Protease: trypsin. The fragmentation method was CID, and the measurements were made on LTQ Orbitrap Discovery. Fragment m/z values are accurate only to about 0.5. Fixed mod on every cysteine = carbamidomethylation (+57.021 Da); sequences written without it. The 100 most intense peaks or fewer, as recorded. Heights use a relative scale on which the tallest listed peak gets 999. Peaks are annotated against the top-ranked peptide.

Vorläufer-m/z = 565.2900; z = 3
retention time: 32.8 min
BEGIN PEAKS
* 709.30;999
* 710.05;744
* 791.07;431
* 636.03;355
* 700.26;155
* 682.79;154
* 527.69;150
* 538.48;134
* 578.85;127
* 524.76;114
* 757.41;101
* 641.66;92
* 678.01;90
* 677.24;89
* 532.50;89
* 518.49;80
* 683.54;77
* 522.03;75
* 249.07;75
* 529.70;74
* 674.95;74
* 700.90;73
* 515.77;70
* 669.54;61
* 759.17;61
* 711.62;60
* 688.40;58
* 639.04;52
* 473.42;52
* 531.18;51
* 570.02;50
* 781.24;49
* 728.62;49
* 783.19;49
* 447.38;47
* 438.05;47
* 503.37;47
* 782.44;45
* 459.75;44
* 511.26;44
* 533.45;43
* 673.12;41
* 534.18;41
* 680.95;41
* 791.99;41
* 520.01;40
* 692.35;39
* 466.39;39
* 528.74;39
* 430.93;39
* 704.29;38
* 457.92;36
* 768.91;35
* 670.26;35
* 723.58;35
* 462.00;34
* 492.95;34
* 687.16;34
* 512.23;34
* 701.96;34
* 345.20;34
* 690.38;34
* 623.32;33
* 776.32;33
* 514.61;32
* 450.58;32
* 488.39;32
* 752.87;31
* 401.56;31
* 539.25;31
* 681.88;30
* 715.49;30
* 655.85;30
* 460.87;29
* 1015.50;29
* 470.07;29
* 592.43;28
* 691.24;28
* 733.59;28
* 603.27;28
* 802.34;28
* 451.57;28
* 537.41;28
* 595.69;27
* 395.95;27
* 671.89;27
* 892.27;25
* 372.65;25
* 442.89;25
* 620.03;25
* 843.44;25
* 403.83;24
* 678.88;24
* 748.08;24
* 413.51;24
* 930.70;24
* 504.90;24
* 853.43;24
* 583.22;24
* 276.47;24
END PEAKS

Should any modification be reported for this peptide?
Yes. To be listed: oxidation on M3.

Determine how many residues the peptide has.
Number of residues: 15.

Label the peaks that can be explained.
y3 (345.20), y6 (715.49), y11++ (578.85), y12++ (636.03), y13++ (709.30), y14++ (791.07), y14+++ (527.69), b4 (538.48), b6 (692.35), y13-H2O++ (700.26)

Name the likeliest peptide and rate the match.
LYM(+15.99)NPGAESELKTPK
Confidence: secure
Close rivals: none in contention

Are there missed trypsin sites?
1, located after K12.